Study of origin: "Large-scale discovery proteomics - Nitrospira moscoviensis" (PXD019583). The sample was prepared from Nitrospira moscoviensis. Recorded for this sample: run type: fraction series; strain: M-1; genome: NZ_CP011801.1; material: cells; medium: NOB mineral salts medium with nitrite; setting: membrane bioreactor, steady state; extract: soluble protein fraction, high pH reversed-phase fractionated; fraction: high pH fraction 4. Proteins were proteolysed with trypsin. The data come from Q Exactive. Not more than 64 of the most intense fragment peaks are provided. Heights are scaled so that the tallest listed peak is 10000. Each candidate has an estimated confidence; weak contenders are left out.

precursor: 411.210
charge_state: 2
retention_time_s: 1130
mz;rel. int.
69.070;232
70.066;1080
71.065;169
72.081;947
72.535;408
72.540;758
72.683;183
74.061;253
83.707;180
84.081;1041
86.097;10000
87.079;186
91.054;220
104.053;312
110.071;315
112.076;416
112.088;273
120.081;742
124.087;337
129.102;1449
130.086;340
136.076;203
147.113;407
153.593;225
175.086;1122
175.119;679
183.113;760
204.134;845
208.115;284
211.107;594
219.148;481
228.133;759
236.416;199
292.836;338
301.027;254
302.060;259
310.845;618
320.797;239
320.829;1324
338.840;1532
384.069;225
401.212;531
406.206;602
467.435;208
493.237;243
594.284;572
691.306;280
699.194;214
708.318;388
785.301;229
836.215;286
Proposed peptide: LNTSW(+15.99)GK, probability 90%
Elemental formula: C36H56N10O12
Calculated mass: 820.4079 Da
Bond coverage: 6 of 6
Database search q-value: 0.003
Precursor neutral mass: 820.405 Da
Annotation:
* 74.061 = imm. T
* 84.081 = imm. K-NH3
* 86.097 = imm. L/I
* 129.102 = y1-H2O
* 130.086 = y1-NH3
* 147.113 = y1
* 204.134 = y2
* 211.107 = b2-NH3
* 228.133 = b2
* 406.206 = y3
* 493.237 = y4
* 594.284 = y5
* 691.306 = y6-NH3
* 708.318 = y6